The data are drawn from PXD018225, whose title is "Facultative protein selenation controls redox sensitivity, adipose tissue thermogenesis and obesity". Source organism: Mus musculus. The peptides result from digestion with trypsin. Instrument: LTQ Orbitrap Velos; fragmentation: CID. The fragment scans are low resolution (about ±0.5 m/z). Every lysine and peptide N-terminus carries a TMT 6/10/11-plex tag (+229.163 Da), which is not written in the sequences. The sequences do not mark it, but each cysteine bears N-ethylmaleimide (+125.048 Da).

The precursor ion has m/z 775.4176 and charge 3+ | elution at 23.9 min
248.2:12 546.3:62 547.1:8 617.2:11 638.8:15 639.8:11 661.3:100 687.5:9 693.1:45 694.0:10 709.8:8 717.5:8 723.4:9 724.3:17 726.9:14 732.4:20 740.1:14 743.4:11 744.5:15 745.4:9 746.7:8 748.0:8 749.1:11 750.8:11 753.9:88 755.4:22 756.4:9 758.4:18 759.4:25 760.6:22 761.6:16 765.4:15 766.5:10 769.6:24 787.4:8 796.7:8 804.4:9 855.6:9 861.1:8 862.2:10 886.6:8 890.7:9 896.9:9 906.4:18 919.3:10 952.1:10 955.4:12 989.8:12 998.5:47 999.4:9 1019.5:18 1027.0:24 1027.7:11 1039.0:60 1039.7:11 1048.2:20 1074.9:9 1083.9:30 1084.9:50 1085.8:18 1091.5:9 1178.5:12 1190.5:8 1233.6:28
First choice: VSQSTSSLVDTSVSTTSRPR [99%]
PTMs: only the fixed ones
Calculated monoisotopic mass: 2323.2182 Da
Error: +5.5 ppm
Share of listed intensity explained: 33%
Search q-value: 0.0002
Protein match: Patatin-like phospholipase domain-containing protein 6 (Pnpla6, Q3TRM4)
Fragment ions: {"546.3": "y_10++", "617.2": "b_10++", "709.8": "y_13++", "717.5": "y_6+", "732.4": "b_5+", "753.9": "y_14++", "769.6": "parent-H2O+++", "804.4": "y_7+", "886.6": "y_8-NH3+", "906.4": "b_7+", "955.4": "y_18++", "998.5": "y_19++", "1019.5": "b_8+", "1027.0": "b_18++", "1091.5": "y_10+", "1233.6": "b_10+"}